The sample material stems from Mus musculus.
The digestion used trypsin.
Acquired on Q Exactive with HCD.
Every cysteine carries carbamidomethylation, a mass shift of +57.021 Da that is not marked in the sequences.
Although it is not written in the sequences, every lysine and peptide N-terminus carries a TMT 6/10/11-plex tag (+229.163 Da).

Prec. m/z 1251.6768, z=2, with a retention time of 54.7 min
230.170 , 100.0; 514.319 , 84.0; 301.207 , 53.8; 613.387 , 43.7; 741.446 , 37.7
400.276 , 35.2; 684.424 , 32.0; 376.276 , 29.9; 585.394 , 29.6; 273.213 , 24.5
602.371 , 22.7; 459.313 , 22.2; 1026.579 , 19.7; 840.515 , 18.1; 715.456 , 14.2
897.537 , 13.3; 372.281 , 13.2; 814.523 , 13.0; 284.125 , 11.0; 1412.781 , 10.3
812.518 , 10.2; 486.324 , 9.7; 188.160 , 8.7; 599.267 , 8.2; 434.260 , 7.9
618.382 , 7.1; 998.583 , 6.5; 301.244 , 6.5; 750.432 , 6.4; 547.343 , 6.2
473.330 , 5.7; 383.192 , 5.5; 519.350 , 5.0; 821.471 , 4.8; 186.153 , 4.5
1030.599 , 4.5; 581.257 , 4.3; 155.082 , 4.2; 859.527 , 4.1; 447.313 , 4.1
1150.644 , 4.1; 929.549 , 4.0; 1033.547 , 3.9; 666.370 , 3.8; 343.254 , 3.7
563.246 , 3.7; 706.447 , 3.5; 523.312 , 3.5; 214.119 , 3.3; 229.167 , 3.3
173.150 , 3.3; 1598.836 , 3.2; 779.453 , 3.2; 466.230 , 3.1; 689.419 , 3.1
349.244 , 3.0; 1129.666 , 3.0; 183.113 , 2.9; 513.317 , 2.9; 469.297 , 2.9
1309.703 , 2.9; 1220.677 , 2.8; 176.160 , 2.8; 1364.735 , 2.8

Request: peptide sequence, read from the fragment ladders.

At charge 2+, a precursor m/z of 1251.6768 gives a neutral mass of 2501.339 Da.

y series, read from the C-terminus, starting from water plus a proton (19.018):
y1 376.276: +357.258 = K(+229.16)
y2 523.312: +147.036 = M(+15.99)
y3 666.370: +143.058 = E(+14.02)
y4 779.453: +113.083 = L/I
Delta mass, final y ion to intact peptide (MH+): 1722.89 = an open gap

b fragments, read from the N-terminus, starting with one proton (1.007):
b1 301.207: +300.200 = A with the terminal +229.16
b2 400.276: +99.069 = V
b3 514.319: +114.043 = N
b4 613.387: +99.068 = V
b5 684.424: +71.037 = A
b6 741.446: +57.022 = G
b7 840.515: +99.069 = V
b8 897.537: +57.022 = G
b9 1026.579: +129.042 = E
b 1309.703: +283.124 = perhaps P + W (order unknown)

From b 1309.703, y 779.453 and the neutral mass: 414.20 = an open gap

What the steps support is AVNVAGVGE{283.124}{414.20}LE[+14.0157]M[+15.9949]K; they leave the rest open. Each L may be isoleucine.

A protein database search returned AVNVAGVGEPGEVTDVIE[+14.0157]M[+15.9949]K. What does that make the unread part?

283.124 Da is PGE, whose residues add up to 283.117.
414.20 Da is VTDV, whose residues add up to 414.211.
Peptide mass: 2501.345 Da (calculated).

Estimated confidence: 0.90
What each peak is: {"internal PG": 155.082, "internal VN": 214.119, "intact tag": 230.170, "a1": 273.213, "internal GEP": 284.125, "b1": 301.207, "a2": 372.281, "y1": 376.276, "internal VGEP": 383.192, "b2": 400.276, "y2-CH4SO": 459.313, "a3": 486.324, "b3": 514.319, "y2": 523.312, "a4": 585.394, "internal PGEVTD": 599.267, "y3-CH4SO": 602.371, "b4": 613.387, "y3": 666.370, "b5": 684.424, "y4-CH4SO": 715.456, "b6": 741.446, "y4": 779.453, "a7": 812.518, "y5-CH4SO": 814.523, "b7": 840.515, "b8": 897.537, "y6-CH4SO": 929.549, "a9": 998.583, "b9": 1026.579, "y7-CH4SO": 1030.599, "y8-CH4SO": 1129.666, "b12": 1309.703, "y11-CH4SO": 1412.781}